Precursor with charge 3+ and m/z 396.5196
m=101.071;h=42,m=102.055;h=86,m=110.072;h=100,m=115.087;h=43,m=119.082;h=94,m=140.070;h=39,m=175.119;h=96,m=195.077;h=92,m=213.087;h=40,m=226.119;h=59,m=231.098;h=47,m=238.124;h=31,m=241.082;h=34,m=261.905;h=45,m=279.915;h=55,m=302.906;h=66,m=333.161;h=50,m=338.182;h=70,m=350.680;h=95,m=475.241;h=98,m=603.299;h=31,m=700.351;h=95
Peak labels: imm(Q) 101.07 | imm(E) 102.06 | imm(H) 110.07 | y1 175.12 | b2-NH3 213.09 | int PQ 226.12 | y3++ 238.12 | y2 338.18 | y5++ 350.68 | y3 475.24 | y4 603.30 | y5 700.35
Assignment: TQEEPQHYR, secure, 99%
Chemical formula: C50H74N16O18
Theoretical neutral mass: 1186.5367 Da
Error: +0.2 ppm
Explained intensity: 60%
Cleavages seen: 5 of 8
Stretches of unproven order: T1-E4

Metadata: The biological material was derived from Rattus norvegicus. Scent marks, urine or clitoral gland extracts diluted in 25 mM ammonium bicarbonate, in-solution trypsin digestion; nanoLC C18 (50 cm) 3-40% acetonitrile gradient, Q Exactive or Q Exactive HF, DDA top-10 HCD, label-free quantification. Experimental condition: method: nanoLC-MS/MS, data-dependent acquisition, label-free. enzyme=trypsin.